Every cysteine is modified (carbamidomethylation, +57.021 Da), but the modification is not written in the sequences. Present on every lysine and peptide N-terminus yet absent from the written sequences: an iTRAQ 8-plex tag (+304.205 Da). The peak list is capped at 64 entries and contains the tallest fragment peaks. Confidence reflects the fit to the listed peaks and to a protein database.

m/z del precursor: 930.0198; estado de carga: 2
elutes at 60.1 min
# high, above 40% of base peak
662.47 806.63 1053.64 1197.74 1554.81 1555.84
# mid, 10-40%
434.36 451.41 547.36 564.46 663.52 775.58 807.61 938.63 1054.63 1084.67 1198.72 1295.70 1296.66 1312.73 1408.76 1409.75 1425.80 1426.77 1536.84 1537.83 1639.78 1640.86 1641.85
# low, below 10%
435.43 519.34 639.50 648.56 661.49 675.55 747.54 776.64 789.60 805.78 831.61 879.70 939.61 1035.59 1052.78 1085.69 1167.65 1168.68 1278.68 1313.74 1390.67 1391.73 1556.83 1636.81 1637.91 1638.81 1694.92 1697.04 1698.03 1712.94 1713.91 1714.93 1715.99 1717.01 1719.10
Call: ELDLYDNQIK
Assignment confidence: near certain
Lower-ranked matches: none
Mods: only the fixed ones
Formula: C69[13C]14H135N19[15N]2O26
Error: -2.5 ppm
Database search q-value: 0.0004
Order taken from the database: none
Peak annotations: 434.36 is b1 | 435.43 is b1+i | 451.41 is y1 | 519.34 is a2 | 547.36 is b2 | 564.46 is y2 | 662.47 is b3 | 663.52 is b3+i | 675.55 is y3-17 | 747.54 is a4 | 775.58 is b4 | 776.64 is b4+i | 789.60 is y4-17 | 806.63 is y4 | 807.61 is y4+i | 938.63 is b5 | 939.61 is b5+i | 1035.59 is b6-18 | 1053.64 is b6 | 1054.63 is b6+i | 1084.67 is y6 | 1085.69 is y6+i | 1167.65 is b7 | 1168.68 is b7+i | 1197.74 is y7 | 1198.72 is y7+i | 1278.68 is b8-17 | 1295.70 is b8 | 1296.66 is b8+i | 1312.73 is y8 | 1313.74 is y8+i | 1390.67 is b9-18 | 1408.76 is b9 | 1409.75 is b9+i | 1425.80 is y9 | 1426.77 is y9+i

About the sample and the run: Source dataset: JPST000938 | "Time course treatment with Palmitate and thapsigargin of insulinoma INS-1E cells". The origin of the sample is Rattus rattus. Conditions of this sample: material: INS-1E insulinoma cells; strain: INS-1E. Protein cleavage by trypsin. Spectra from LTQ Orbitrap Velos, fragmentation method CID. Fragment tolerance: 0.5 m/z.